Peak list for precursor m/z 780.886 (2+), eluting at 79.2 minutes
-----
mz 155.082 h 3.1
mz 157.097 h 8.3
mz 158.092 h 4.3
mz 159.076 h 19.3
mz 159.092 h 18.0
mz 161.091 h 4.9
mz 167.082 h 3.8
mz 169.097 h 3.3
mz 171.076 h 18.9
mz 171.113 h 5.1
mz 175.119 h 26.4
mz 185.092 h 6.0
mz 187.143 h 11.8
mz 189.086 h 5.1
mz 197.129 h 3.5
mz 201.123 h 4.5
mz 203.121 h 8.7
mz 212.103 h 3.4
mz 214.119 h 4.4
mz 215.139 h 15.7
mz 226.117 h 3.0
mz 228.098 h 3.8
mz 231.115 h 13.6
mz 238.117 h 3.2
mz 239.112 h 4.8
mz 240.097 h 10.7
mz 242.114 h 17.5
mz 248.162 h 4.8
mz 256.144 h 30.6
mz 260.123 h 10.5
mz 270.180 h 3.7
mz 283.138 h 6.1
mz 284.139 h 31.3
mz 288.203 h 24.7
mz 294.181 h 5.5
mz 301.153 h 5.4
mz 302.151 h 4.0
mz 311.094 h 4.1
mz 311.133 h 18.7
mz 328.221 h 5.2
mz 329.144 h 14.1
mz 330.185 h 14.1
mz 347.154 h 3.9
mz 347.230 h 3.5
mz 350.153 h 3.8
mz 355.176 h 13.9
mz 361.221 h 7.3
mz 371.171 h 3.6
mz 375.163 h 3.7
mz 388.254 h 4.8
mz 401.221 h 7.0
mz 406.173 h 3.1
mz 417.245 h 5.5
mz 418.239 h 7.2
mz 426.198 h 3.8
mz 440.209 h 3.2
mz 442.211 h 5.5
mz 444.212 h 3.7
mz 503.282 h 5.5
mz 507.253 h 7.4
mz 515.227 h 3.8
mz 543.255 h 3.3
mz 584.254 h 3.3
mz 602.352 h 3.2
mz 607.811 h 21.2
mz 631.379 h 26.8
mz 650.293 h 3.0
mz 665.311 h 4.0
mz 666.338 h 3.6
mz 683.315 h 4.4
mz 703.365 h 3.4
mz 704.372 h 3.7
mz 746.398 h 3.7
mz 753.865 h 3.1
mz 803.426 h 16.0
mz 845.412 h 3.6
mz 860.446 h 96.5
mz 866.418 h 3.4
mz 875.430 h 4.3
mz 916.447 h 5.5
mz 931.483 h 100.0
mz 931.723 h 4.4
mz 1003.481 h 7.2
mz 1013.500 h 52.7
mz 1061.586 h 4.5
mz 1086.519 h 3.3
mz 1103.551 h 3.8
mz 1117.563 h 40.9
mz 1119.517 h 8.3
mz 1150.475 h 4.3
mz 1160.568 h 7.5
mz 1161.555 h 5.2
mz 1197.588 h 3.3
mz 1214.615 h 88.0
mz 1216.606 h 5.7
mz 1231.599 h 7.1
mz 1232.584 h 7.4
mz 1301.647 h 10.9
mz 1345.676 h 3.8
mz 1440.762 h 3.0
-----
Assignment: TGTSPWAGGDTIEIR (99%)
Modifications: none
Calculated mass: 1559.7580 Da
Matched intensity: 66%
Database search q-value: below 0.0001
Protein: Uncharacterized protein (Rmet_4899, Q1LDL5)
Neutral mass: 1559.757 Da
Labelled peaks: 931.483 y9; 860.446 y8; 1214.615 y11; 1117.563 y10; 284.139 int. PW; 256.144 int. PW-CO; 631.379 y5; 175.119 y1; 288.203 y2; 607.811 y11²⁺; 159.076 b2; 171.076 int. TS-H2O; 159.092 W immonium; 242.114 b3-H2O; 803.426 y7; 215.139 int. TI; 329.144 b4-H2O; 355.176 int. PWA; 187.143 int. TI-CO; 1301.647 y12; 260.123 b3; 157.097 int. SP-CO; 185.092 int. SP; 442.211 int. SPWA; 417.245 y3; 189.086 int. TS; 161.091 int. TS-CO; 683.315 b7-H2O; 158.092 y1-NH3; 347.154 b4; 426.198 b5-H2O; 167.082 int. SP-H2O; 444.212 b5; 746.398 y6; 371.171 int. SPW; 197.129 int. TI-H2O; 1197.588 y11-NH3

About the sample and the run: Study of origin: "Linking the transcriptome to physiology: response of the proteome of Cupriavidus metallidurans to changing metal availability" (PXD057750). Organism(s): Cupriavidus metallidurans CH34. Sample conditions: medium: Tris-buffered mineral salt medium with sodium gluconate. Enzymatic digestion was performed using trypsin. Instrument: Orbitrap Exploris 480 (fragmentation by HCD).